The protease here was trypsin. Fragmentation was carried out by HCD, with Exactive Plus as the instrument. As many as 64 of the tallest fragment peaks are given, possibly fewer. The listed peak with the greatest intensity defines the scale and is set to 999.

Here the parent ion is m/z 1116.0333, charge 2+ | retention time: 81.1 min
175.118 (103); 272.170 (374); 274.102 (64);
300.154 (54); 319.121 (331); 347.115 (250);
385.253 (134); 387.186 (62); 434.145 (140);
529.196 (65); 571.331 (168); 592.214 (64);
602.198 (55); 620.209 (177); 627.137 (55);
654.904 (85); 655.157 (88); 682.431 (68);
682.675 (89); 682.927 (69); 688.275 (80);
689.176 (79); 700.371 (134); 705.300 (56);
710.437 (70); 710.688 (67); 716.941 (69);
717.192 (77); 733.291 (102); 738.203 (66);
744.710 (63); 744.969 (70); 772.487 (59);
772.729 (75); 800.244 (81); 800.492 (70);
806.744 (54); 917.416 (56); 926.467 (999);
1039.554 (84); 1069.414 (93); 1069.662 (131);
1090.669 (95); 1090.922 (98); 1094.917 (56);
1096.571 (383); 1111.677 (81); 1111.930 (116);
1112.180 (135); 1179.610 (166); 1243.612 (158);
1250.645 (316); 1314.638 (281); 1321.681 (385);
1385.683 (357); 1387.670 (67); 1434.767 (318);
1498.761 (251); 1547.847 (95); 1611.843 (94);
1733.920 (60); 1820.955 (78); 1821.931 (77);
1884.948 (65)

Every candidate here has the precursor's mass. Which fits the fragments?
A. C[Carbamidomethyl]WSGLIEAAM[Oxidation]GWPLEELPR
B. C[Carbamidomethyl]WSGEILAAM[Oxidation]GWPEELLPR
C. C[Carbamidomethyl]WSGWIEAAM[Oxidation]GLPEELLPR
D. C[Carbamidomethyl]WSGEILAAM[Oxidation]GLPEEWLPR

D, C[Carbamidomethyl]WSGEILAAM[Oxidation]GLPEEWLPR. Totals of matched b and y ions: 12 for A, 16 for B, 6 for C and 19 for D.

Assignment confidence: 0.99
Fragment annotation:
y7 926.467
y12-CH4SO 1321.681
y9 1096.571
y2 272.170
y12 1385.683
a2 319.121
y13-CH4SO 1434.767
y11-CH4SO 1250.645
y11 1314.638
y13 1498.761
b2 347.115
b5 620.209
y4 571.331
y10-CH4SO 1179.610
y10 1243.612
b3 434.145
y5 700.371
y3 385.253
y1 175.118
b6 733.291
y14-CH4SO 1547.847
y14 1611.843
y8 1039.554
y17 1884.948
int. SGE 274.102
a5 592.214
int. SGEI 387.186
y16-CH4SO 1733.920
b8 917.416
a6 705.300
b5-H2O 602.198
int. GEI 300.154